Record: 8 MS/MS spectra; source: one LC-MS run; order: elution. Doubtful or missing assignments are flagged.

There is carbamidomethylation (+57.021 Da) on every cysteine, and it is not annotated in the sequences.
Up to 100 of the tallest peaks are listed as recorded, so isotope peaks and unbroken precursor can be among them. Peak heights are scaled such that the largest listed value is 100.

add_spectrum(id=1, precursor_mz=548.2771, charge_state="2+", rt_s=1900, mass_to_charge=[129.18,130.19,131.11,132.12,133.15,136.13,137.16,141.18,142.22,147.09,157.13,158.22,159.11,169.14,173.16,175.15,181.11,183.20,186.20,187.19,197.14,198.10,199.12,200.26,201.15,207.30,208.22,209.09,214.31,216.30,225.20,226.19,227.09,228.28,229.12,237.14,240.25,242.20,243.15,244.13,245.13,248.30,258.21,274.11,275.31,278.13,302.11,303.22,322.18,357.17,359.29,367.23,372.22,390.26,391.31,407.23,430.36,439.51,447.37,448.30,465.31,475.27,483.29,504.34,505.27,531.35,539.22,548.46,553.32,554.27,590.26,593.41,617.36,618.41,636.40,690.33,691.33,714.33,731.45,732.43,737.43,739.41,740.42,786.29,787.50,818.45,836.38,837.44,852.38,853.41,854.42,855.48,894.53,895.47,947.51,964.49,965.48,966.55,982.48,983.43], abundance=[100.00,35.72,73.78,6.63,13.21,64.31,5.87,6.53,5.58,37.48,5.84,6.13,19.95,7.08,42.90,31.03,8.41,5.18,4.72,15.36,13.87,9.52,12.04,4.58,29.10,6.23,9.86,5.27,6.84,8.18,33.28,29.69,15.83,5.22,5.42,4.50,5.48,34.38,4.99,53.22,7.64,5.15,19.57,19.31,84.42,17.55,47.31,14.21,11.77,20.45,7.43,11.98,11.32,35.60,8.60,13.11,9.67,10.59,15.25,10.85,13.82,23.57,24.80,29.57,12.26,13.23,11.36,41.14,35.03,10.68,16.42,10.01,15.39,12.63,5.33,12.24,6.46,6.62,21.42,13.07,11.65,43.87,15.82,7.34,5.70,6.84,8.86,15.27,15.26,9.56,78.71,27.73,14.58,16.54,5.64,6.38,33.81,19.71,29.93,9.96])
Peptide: IQDWYDKK
Probability correct: 0.98
Cleavages seen: 7 of 7
Precursor neutral mass: 1094.540 Da
Interpreted peaks: 129.18 = y1-H2O; 136.13 = imm. Y; 147.09 = y1; 159.11 = imm. W; 214.31 = a2; 225.20 = b2-NH3; 242.20 = b2; 258.21 = y2-NH3; 275.31 = y2; 357.17 = b3; 372.22 = y3-H2O; 390.26 = y3; 391.31 = y3 iso1; 539.22 = precursor-H2O^2+; 553.32 = y4; 554.27 = y4 iso1; 739.41 = y5; 740.42 = y5 iso1; 836.38 = y6-H2O; 837.44 = y6-NH3; 854.42 = y6; 855.48 = y6 iso1; 964.49 = y7-H2O; 982.48 = y7; 983.43 = y7 iso1

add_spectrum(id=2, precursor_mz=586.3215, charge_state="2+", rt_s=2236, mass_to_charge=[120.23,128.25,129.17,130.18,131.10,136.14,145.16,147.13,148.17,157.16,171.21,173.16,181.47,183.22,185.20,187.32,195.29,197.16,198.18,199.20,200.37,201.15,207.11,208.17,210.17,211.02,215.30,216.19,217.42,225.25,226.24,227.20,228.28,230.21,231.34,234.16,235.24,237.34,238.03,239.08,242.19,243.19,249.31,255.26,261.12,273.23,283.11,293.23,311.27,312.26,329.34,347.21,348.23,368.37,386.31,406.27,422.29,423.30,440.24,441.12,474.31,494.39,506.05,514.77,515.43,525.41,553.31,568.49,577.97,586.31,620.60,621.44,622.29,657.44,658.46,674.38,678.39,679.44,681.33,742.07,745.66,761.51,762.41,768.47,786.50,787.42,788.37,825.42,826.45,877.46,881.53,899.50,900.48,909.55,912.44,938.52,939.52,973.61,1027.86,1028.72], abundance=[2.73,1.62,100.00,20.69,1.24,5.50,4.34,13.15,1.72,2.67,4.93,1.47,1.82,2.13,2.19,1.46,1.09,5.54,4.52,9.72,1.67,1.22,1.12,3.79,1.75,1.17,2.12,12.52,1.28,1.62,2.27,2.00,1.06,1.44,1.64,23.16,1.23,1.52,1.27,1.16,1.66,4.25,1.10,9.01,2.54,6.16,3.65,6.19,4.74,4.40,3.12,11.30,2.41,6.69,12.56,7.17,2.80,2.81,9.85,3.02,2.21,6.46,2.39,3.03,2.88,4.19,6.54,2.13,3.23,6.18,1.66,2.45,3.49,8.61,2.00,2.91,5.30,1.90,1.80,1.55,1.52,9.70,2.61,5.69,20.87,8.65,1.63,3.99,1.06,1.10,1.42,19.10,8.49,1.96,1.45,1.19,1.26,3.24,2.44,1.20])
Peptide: GSKIEYFLSK
Probability correct: 0.99
Cleavages seen: 8 of 9
Precursor neutral mass: 1170.628 Da
Interpreted peaks: 120.23 = imm. F; 129.17 = y1-H2O; 136.14 = imm. Y; 145.16 = b2; 147.13 = y1; 216.19 = y2-H2O; 234.16 = y2; 255.26 = b3-H2O; 273.23 = b3; 347.21 = y3; 368.37 = b4-H2O; 386.31 = b4; 494.39 = y4; 515.43 = b5; 657.44 = y5; 658.46 = y5 iso1; 678.39 = b6; 679.44 = b6 iso1; 768.47 = y6-H2O; 786.50 = y6; 787.42 = y6 iso1; 825.42 = b7; 826.45 = b7 iso1; 899.50 = y7; 900.48 = y7 iso1

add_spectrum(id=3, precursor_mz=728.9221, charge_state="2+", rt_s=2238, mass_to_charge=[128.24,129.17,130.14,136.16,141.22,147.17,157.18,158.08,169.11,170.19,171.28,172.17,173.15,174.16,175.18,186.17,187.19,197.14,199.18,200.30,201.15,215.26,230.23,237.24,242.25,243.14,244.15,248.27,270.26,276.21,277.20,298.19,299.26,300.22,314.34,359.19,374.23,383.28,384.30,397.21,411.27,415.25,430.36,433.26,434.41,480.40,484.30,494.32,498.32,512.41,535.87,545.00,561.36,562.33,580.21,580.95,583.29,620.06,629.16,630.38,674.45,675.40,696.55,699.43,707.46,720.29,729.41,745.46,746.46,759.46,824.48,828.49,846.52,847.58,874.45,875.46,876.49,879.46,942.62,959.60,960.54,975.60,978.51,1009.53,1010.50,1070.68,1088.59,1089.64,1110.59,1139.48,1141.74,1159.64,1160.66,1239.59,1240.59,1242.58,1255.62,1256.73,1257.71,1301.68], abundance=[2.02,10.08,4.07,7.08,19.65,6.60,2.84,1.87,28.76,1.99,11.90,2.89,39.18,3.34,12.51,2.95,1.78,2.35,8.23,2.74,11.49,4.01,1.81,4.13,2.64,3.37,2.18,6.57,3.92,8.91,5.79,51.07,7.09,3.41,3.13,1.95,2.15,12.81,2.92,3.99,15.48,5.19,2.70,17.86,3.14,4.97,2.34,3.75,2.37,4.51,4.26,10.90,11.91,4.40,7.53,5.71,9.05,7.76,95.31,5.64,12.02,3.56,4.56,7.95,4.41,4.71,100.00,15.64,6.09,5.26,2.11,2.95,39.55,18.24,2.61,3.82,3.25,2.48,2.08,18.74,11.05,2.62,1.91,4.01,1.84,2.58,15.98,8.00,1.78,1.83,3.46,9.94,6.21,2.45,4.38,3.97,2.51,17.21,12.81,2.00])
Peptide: no peptide assigned
Precursor neutral mass: 1455.830 Da

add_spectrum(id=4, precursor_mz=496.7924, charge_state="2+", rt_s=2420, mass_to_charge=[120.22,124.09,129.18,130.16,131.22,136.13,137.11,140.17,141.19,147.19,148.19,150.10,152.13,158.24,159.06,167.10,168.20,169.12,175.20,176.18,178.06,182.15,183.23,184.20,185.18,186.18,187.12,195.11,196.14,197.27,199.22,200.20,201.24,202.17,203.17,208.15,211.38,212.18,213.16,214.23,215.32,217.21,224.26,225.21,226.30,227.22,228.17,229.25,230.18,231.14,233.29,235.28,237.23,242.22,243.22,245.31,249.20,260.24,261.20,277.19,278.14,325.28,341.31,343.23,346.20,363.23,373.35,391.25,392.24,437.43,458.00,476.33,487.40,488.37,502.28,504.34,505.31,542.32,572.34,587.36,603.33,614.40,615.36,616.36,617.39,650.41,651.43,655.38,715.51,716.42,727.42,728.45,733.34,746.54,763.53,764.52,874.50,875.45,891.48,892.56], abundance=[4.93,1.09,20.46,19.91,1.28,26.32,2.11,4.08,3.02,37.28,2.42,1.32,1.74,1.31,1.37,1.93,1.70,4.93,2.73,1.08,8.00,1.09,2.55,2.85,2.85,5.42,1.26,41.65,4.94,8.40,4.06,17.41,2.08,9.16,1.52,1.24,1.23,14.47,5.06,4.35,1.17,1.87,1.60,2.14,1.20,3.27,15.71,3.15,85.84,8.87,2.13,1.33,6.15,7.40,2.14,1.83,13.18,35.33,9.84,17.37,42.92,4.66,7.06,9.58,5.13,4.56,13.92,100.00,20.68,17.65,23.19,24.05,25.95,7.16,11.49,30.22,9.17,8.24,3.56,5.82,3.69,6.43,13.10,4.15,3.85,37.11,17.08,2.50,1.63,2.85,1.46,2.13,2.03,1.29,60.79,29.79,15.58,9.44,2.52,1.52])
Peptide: TQLYNIIK
Probability correct: 0.98
Cleavages seen: 6 of 7
Precursor neutral mass: 991.570 Da
Interpreted peaks: 129.18 = y1-H2O; 136.13 = imm. Y; 147.19 = y1; 202.17 = a2; 212.18 = b2-H2O; 230.18 = b2; 242.22 = y2-H2O; 260.24 = y2; 325.28 = b3-H2O; 343.23 = b3; 373.35 = y3; 487.40 = y4; 603.33 = b5-NH3; 650.41 = y5; 651.43 = y5 iso1; 716.42 = b6-NH3; 763.53 = y6; 764.52 = y6 iso1

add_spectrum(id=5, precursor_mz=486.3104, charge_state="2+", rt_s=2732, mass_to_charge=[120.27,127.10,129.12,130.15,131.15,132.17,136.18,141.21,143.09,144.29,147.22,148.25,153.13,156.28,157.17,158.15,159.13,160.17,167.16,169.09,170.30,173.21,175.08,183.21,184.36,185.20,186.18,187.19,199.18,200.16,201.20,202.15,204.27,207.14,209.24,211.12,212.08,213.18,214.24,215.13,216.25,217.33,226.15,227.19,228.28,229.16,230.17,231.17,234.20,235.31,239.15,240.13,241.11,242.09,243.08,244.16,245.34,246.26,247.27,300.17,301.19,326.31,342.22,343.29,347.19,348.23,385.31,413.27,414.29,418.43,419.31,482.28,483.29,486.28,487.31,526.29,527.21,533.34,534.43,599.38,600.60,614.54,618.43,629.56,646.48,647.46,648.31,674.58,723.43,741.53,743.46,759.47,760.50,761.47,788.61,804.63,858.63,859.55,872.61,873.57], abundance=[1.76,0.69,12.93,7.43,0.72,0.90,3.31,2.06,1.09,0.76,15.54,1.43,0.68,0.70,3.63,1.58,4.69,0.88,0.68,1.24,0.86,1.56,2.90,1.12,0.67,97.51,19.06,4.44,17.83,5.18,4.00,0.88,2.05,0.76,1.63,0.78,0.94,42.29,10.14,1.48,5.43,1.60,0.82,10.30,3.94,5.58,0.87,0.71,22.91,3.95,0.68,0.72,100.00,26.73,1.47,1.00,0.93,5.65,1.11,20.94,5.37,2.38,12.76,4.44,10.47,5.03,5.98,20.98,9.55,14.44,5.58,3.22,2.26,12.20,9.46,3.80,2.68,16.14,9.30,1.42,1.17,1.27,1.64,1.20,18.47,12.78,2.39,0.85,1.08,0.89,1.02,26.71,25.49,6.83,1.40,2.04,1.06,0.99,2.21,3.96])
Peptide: VIIIDALSK
Probability correct: 0.99
Cleavages seen: 8 of 8
Precursor neutral mass: 970.606 Da
Interpreted peaks: 129.12 = y1-H2O; 147.22 = y1; 185.20 = a2; 213.18 = b2; 216.25 = y2-H2O; 234.20 = y2; 326.31 = b3; 347.19 = y3; 418.43 = y4; 419.31 = y4 iso1; 533.34 = y5; 646.48 = y6; 759.47 = y7; 872.61 = y8

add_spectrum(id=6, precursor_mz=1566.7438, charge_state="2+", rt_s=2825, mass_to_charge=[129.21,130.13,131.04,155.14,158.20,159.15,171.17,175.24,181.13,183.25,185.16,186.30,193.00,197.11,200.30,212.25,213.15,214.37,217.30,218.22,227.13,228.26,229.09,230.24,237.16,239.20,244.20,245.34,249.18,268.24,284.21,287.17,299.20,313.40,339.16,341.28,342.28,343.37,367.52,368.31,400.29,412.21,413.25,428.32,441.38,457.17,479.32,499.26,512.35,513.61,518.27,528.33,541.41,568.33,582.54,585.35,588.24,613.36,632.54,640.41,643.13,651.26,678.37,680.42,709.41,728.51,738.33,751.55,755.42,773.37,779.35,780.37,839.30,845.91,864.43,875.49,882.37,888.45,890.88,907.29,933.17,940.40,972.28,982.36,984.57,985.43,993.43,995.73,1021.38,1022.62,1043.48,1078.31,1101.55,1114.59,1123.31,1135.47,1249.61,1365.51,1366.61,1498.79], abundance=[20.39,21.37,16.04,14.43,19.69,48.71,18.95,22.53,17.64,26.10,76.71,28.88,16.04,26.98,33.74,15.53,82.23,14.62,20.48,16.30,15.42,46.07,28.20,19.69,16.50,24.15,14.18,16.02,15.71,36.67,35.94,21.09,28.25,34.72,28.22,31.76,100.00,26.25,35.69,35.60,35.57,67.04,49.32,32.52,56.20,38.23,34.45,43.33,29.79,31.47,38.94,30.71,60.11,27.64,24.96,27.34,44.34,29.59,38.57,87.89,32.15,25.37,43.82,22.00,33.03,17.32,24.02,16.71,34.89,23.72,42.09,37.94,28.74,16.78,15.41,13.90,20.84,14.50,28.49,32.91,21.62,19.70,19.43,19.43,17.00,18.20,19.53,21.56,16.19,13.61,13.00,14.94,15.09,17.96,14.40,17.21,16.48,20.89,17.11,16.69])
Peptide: IVEVAGASTASGAIVQQWDNNNQTCGQWK
Probability correct: 0.99
Cleavages seen: 13 of 28
Precursor neutral mass: 3131.473 Da
Interpreted peaks: 129.21 = y1-H2O; 130.13 = y1-NH3; 159.15 = imm. W; 185.16 = a2; 213.15 = b2; 342.28 = b3; 441.38 = b4; 512.35 = b5; 518.27 = y4; 541.41 = a6; 640.41 = b7; 678.37 = y5; 709.41 = b8-H2O; 779.35 = y6; 1021.38 = y8; 1043.48 = b12; 1114.59 = b13; 1135.47 = y9; 1249.61 = y10

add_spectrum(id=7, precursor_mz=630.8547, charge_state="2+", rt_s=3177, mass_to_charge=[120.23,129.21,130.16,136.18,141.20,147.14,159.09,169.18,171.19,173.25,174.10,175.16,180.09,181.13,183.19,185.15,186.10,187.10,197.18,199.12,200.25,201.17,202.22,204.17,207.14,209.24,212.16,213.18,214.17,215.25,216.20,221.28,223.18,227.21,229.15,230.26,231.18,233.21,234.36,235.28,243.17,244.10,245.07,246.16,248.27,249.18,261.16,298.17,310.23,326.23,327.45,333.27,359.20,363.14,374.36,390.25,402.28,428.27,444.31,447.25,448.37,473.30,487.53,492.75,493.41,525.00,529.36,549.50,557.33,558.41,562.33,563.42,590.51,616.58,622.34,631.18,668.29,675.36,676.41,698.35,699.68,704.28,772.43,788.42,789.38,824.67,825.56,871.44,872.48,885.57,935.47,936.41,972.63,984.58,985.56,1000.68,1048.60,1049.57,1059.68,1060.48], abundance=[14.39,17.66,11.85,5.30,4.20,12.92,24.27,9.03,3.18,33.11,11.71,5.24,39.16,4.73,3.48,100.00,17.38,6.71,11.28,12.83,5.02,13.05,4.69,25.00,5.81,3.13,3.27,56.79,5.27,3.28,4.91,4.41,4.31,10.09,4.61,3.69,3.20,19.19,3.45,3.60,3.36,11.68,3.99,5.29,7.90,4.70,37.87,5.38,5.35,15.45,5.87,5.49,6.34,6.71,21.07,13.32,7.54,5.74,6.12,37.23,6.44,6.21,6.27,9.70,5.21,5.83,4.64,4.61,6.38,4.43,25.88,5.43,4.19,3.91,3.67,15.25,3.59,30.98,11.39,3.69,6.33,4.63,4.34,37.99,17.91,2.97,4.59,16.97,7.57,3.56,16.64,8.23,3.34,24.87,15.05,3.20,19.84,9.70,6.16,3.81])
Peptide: VILM(ox)ILDGWGK
Probability correct: 0.99
Cleavages seen: 9 of 10
Precursor neutral mass: 1259.695 Da
Interpreted peaks: 129.21 = y1-H2O; 147.14 = y1; 159.09 = imm. W; 185.15 = a2; 204.17 = y2; 213.18 = b2; 298.17 = a3; 326.23 = b3; 390.25 = y3; 447.25 = y4; 448.37 = y4 iso1; 473.30 = b4; 562.33 = y5; 563.42 = y5 iso1; 675.36 = y6; 676.41 = y6 iso1; 788.42 = y7; 789.38 = y7 iso1; 871.44 = b8; 872.48 = b8 iso1; 935.47 = y8; 936.41 = y8 iso1; 1048.60 = y9; 1049.57 = y9 iso1

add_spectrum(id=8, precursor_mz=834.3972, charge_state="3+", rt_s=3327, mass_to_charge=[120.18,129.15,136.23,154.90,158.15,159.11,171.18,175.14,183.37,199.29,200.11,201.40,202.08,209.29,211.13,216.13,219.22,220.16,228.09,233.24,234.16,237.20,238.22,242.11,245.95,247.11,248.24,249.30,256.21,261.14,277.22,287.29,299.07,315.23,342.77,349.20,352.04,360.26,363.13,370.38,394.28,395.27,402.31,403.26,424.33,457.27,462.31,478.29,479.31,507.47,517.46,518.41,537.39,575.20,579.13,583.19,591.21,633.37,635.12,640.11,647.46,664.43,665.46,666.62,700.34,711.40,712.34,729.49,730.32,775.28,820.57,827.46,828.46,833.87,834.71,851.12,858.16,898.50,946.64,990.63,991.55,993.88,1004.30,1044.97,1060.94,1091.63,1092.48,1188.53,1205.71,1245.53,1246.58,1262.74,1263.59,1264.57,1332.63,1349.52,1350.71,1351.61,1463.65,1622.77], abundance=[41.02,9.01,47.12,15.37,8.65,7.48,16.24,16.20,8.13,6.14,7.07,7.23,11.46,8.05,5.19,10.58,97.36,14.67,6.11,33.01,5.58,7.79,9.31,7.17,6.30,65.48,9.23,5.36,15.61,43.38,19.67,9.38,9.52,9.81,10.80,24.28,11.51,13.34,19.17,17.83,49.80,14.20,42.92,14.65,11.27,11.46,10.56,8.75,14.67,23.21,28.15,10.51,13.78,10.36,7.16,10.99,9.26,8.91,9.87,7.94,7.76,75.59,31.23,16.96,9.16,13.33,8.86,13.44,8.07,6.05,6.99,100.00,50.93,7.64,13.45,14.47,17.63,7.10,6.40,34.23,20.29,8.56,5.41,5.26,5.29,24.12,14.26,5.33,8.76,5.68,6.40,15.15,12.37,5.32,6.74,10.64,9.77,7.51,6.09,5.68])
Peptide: FVFLFEPGTNSGNTYYFDNLR
Probability correct: 0.99
Cleavages seen: 13 of 20
Precursor neutral mass: 2500.170 Da
Interpreted peaks: 120.18 = imm. F; 136.23 = imm. Y; 158.15 = y1-NH3; 175.14 = y1; 219.22 = a2; 247.11 = b2; 394.28 = b3; 395.27 = b3 iso1; 402.31 = y3; 403.26 = y3 iso1; 507.47 = b4; 517.46 = y4; 518.41 = y4 iso1; 640.11 = b12-H2O^2+; 647.46 = y5-NH3; 664.43 = y5; 665.46 = y5 iso1; 827.46 = y6; 828.46 = y6 iso1; 851.12 = y15-H2O^2+; 990.63 = y7; 991.55 = y7 iso1; 1091.63 = y8; 1092.48 = y8 iso1; 1188.53 = y9-NH3; 1205.71 = y9; 1245.53 = y10-NH3; 1262.74 = y10; 1263.59 = y10 iso1; 1332.63 = y11-NH3; 1463.65 = y12

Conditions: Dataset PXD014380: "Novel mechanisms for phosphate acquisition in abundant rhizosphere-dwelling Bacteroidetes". Sample origin: Flavobacterium sp. 316. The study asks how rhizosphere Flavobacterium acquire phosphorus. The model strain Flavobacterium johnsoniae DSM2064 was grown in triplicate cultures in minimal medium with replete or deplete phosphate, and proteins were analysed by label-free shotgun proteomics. Recorded for this sample: strain: DSM2064 (UW101); treatment: phosphate replete; dose: 1.4 mM KH2PO4; medium: Minimal A medium with glucose. Digestion of the proteins employed trypsin. MS used: Orbitrap Fusion ETD. Fragment m/z values are accurate only to about 0.5.